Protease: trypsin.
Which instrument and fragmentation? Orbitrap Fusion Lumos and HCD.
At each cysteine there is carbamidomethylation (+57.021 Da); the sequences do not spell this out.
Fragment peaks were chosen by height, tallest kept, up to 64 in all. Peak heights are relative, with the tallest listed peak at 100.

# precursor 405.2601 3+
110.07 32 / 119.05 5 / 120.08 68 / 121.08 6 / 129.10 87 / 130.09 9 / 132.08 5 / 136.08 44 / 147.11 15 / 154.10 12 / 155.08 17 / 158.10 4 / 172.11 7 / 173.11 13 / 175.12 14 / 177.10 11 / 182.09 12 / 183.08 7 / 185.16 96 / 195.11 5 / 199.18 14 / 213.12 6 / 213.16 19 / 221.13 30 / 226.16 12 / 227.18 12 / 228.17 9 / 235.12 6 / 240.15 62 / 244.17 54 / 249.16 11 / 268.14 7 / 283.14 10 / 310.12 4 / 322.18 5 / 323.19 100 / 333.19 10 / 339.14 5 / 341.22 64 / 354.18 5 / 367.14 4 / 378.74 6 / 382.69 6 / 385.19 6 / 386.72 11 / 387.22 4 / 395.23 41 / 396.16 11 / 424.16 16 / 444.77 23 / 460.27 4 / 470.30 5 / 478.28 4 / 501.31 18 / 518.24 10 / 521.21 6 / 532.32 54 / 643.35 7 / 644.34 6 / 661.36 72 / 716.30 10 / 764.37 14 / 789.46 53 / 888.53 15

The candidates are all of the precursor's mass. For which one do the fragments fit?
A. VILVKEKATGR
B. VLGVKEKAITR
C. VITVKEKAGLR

A, namely VILVKEKATGR.

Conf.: 99%
Fragment matches:
y1-NH3+ 158.10
y1+ 175.12
a2+ 185.16
b2+ 213.16
y6-H2O++ 322.18
y3+ 333.19
y7-NH3++ 386.72
y7++ 395.23
y8++ 444.77
internal LVKE 470.30
y9++ 501.31
y5+ 532.32
y6-H2O+ 643.35
y6-NH3+ 644.34
y6+ 661.36
y7+ 789.46
y8+ 888.53